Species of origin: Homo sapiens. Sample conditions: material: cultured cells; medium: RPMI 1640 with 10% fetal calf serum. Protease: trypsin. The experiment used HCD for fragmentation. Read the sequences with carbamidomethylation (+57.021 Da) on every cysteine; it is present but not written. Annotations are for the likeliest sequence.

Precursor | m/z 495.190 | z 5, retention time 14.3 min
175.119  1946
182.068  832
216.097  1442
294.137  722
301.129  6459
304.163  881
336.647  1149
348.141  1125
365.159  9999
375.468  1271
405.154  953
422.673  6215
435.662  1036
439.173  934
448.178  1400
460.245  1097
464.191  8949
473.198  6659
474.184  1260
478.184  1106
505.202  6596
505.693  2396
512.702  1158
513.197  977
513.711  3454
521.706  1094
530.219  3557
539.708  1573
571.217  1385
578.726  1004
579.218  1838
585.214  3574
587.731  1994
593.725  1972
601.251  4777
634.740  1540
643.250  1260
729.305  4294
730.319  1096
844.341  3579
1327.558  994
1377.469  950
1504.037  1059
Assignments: 175.119 is y1+ +R, 304.163 is y2+ +E, 464.191 is y3+ +C, 601.251 is y4+ +H, 301.129 is y4++, 336.647 is y5++ +A, 729.305 is y6+ +G, 365.159 is y6++, 844.341 is y7+ +D, 422.673 is y7++, 473.198 is y8++ +T, 530.219 is y9++ +N, 587.731 is y10++ +D, 448.178 is b9++, 505.202 is b10++ +N, 585.214 is b11++ +C, 521.706 is y9-NH3++, 578.726 is y10-H2O++, 579.218 is y10-NH3++, 643.250 is y11-NH3++, 439.173 is b9-H2O++, 216.097 is int(TN)
Proposed sequence: STGHGGHCTNCQDNTDGAHCER at M+1
Estimated probability: 0.70
Competing matches: STGHGGHCTNCQ(deam)DNTDGAHCER 0.15
Taxon: Homo sapiens | Measured neutral mass: 2470.914 Da (M+1 peak)